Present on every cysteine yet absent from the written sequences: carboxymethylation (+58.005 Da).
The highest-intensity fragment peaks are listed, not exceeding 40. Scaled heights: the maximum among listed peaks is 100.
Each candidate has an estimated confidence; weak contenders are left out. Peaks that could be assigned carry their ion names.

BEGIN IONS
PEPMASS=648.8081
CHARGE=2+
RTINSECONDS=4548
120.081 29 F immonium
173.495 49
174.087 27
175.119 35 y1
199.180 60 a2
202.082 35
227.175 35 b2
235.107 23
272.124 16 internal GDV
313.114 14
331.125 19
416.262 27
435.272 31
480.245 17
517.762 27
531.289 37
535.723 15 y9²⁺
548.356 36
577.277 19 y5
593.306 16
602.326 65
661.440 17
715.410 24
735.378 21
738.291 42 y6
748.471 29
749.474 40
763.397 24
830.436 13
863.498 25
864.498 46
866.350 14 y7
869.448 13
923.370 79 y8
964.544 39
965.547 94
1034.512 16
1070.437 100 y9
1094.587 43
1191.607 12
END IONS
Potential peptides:
#1 ILFGQCGDVMR [confident, 99%]
Modifications: only the fixed ones
Elemental formula: C55H89N15O17S2
Theoretical neutral mass: 1295.6002 Da
Bonds covered: 6 of 10
Precursor neutral mass: 1295.602 Da
Order not fixed by the main ion series: G7-M10
Probably mixed in: NSETDSIIFIR/2 at m/z 647.84, with b2 (202.082), b3 (331.125), y3 (435.272), y4 (548.356), y5 (661.440), y6 (748.471), y7 (863.498), y8 (964.544)

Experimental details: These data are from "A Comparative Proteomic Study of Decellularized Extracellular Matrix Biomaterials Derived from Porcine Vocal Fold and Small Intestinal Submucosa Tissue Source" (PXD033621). Species: Sus scrofa. Sample details: material: vocal fold; treatment: decellularized. For digestion, trypsin was used. Tandem mass spectra were obtained on Orbitrap Fusion.